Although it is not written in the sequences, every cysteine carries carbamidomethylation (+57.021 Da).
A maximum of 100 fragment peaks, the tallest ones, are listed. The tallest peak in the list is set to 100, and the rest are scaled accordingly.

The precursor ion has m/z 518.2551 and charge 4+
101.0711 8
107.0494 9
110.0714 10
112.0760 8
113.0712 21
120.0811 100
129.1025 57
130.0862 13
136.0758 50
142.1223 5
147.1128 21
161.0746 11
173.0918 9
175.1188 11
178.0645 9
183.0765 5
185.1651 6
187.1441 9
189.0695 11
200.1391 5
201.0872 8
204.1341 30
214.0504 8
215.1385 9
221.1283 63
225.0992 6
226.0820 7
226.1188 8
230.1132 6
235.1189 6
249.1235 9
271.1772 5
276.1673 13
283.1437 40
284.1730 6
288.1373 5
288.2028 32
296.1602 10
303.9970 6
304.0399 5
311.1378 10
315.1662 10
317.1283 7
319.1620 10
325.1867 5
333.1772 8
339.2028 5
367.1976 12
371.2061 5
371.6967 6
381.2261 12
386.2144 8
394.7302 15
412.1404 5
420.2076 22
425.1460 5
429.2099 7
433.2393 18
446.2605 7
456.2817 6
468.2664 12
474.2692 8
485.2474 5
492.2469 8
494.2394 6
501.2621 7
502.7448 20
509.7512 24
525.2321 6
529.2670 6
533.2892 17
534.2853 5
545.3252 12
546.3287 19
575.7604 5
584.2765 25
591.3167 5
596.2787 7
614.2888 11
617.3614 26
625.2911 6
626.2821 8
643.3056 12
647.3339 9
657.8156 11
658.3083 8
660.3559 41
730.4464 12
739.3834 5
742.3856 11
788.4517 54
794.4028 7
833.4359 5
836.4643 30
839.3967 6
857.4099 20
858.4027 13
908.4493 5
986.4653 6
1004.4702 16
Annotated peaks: 120.0811 -> Imm-F; 129.1025 -> y1-H2O+; 136.0758 -> Imm-Y; 584.2765 -> y9++; 420.2076 -> y7-H2O++; 147.1128 -> y1+; 502.7448 -> y8++; 857.4099 -> y7+; 1004.4702 -> y8+; 130.0862 -> y1-NH3+; 643.3056 -> b6+; 742.3856 -> y6+; 614.2888 -> y5+; 657.8156 -> y10++; 110.0714 -> Imm-H; 215.1385 -> b2+; 187.1441 -> a2+; 101.0711 -> Imm-Q; 626.2821 -> b6-NH3+; 429.2099 -> y7++; 596.2787 -> y5-H2O+; 284.1730 -> y2+; 839.3967 -> y7-H2O+; 986.4653 -> y8-H2O+; 625.2911 -> b6-H2O+; 371.6967 -> y6++; 529.2670 -> b5+; 325.1867 -> b3-H2O+; 575.7604 -> y9-NH3++; 485.2474 -> y4+; 371.2061 -> y3+
Likeliest peptide: LTQGENIFYFDKENSHK
Confidence: secure
Also possible: none found
Mods: none | Formula: C93H136N24O30 | Monoisotopic mass: 2068.9854 Da | Explained intensity: 37% | Bond coverage: 13 of 16 | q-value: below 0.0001 | Taxon: Helicobacter cinaedi | Measured neutral mass: 2068.991 Da | Residues whose order the peaks leave open: L1-T2, Q3-E5

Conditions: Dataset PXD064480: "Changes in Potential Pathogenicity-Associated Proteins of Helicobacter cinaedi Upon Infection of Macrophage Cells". Species sampled: Helicobacter cinaedi CCUG 18818 = ATCC BAA-847. The proteins underwent trypsin digestion. The data come from Q Exactive HF.